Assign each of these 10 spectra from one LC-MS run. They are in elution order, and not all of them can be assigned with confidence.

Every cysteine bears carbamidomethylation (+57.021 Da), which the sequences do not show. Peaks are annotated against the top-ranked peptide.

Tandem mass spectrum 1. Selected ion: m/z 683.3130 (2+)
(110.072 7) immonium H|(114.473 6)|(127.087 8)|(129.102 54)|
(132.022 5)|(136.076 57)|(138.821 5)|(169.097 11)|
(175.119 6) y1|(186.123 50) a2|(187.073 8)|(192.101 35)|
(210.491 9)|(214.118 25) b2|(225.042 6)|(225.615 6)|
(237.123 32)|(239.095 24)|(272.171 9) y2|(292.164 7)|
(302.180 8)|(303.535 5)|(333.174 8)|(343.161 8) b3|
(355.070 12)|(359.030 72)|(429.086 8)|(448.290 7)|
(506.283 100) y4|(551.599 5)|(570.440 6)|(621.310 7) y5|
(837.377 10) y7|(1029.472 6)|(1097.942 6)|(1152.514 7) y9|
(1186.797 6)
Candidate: NVEWTDDPHPR, very high, 99%

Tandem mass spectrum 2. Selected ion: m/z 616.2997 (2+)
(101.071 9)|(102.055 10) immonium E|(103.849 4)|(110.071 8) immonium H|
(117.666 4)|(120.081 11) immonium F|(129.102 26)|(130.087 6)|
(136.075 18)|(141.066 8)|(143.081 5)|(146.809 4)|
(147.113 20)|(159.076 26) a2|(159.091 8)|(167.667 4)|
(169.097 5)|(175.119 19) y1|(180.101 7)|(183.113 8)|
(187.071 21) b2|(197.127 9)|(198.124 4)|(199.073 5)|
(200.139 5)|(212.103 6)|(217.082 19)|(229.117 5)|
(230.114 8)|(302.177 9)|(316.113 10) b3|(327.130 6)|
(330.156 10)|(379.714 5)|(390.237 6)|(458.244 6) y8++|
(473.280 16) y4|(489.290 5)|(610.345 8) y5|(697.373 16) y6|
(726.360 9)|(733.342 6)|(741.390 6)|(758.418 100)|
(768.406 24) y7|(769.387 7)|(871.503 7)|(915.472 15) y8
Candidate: DAEFASHALNR picked at isotope +1, very high, 99%

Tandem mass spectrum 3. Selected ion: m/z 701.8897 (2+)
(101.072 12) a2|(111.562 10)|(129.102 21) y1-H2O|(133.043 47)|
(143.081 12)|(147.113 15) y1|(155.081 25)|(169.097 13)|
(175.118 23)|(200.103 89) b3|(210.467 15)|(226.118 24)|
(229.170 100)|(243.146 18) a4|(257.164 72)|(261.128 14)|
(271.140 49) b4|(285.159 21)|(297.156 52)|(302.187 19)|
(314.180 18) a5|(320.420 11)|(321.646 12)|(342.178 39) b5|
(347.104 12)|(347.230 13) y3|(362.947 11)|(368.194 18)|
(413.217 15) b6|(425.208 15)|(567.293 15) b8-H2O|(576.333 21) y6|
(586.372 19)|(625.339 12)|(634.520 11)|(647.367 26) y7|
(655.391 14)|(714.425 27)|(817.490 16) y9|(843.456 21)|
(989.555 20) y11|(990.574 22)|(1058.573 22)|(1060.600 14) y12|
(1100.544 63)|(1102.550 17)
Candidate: GAAAAATAAVAGTATVK picked at isotope +1, very high, 99%

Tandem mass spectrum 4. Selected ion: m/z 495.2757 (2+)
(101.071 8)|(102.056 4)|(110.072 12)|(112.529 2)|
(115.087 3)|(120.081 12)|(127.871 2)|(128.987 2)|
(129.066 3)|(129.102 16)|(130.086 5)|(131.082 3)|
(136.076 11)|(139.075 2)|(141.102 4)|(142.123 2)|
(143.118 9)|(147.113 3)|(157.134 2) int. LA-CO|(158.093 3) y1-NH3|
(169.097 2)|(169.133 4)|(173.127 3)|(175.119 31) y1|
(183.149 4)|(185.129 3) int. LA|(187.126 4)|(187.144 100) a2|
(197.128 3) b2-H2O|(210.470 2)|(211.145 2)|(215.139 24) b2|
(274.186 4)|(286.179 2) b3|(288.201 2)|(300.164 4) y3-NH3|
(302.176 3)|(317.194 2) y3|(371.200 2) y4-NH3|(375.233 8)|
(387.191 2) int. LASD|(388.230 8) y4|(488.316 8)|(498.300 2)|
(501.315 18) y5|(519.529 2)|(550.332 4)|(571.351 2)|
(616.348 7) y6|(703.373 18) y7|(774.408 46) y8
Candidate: TLASDLAAAR picked at isotope +1, very high, 99%

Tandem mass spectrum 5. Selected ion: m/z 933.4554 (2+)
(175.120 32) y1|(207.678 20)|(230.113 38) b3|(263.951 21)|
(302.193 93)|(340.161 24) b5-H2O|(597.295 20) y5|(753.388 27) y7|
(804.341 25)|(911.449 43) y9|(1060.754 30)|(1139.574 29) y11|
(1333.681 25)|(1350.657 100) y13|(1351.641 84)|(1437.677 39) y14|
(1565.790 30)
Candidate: SAAAGASPNDLASGVTASYR, high, 90%

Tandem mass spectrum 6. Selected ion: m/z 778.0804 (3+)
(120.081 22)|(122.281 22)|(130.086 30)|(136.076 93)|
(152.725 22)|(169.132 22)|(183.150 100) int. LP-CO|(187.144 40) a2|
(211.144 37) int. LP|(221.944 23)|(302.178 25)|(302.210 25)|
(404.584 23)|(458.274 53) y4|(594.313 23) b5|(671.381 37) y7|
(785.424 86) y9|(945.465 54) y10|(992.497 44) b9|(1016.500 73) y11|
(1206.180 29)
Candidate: TLLEHSPDVLPIACGGGGVPVSR picked at isotope +1, high, 90%

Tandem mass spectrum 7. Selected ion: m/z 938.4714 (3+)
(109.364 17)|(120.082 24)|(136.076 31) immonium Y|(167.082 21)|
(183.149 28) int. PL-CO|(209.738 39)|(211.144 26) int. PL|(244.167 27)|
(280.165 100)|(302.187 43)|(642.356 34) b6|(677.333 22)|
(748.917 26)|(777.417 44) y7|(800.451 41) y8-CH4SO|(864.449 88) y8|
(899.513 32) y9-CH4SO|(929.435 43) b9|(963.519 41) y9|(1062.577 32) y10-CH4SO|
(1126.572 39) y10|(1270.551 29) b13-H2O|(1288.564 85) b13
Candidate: RLTGVDGDDANSSPLSVYVSPVM(+15.99)VSTK picked at isotope +3, high, 90%

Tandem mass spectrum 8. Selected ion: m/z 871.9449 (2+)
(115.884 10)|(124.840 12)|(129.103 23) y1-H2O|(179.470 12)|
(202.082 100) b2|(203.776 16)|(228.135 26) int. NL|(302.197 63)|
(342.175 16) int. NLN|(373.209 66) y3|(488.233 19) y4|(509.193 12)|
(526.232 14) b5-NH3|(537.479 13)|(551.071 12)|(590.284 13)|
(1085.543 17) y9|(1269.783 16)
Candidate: SNLNNILQNLEDPEK picked at isotope +2, high, 90%

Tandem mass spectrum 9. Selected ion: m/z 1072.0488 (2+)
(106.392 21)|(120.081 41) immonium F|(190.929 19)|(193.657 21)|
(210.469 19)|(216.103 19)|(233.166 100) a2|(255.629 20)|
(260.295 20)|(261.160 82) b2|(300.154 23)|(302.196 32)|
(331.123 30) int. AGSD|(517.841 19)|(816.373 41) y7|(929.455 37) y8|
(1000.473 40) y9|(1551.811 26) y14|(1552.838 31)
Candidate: FLAGSDPIDILAIGSCHIDK picked at isotope +1, high, 90%

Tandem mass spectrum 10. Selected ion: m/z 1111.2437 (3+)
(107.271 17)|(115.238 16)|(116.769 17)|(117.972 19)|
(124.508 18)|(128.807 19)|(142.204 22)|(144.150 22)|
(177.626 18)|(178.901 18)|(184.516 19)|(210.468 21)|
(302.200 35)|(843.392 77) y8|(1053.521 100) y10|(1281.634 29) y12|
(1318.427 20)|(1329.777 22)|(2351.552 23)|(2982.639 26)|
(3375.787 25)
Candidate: KLGIPVVSILDTNCDPDLVDIPIPGNDDAVR picked at isotope +1, very low, 35%; KLGIPVVSILDTN(+0.98)CDPDLVDIPIPGNDDAVR, very low, 25%; other, low, 40%
Deamidation and a 13C precursor both add about 1 Da.

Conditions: The sample analysed here came from Phaeodactylum tricornutum. Sample conditions: strain: Pt1 CCMP2561; material: cells; time: 7 days. Digest: trypsin. The peptide ions were fragmented by HCD; the mass spectrometer was Q Exactive HF.